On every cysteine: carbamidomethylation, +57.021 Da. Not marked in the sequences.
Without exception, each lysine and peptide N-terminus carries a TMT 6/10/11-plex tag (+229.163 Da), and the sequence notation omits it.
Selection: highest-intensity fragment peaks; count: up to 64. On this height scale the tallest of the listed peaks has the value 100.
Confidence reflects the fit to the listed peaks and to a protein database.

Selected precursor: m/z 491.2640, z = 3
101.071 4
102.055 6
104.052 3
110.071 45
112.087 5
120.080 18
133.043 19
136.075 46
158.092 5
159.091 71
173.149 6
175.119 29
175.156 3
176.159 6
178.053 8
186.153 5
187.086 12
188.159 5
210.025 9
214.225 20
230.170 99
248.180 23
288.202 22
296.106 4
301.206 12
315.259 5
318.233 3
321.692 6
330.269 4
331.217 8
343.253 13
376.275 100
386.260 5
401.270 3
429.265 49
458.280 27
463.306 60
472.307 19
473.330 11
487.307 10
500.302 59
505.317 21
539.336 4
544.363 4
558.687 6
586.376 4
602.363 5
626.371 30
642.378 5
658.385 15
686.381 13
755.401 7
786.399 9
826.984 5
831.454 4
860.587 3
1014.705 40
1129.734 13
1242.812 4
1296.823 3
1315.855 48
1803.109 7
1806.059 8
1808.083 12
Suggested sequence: AQAWCYSK
Match probability: 0.99
Calculated mass: 1470.7695 Da
Mass error: +0.4 ppm
Matched intensity: 53%
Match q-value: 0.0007
Organism: Homo sapiens
Measured neutral mass: 1470.770 Da
Order not fixed by the main ion series: none
Fragment annotation: 101.071 is imm Q | 133.043 is imm C(cam) | 136.075 is imm Y | 159.091 is imm W | 230.170 is whole tag | 301.206 is b1 | 376.275 is y1 | 401.270 is a2 | 429.265 is b2 | 463.306 is y2 | 472.307 is a3 | 500.302 is b3 | 626.371 is y3 | 658.385 is a4 | 686.381 is b4 | 786.399 is y4

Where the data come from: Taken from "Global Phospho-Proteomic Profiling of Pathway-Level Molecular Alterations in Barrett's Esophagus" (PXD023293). The biological material was derived from Homo sapiens. Conditions of this sample: material: esophageal biopsy; multiplexed: Barrett's esophagus, paired adjacent normal and non-Barrett's control biopsies. Protease used: trypsin. Instrument of acquisition: Q Exactive HF-X. The software merged each recognised isotope cluster into one peak at charge 1.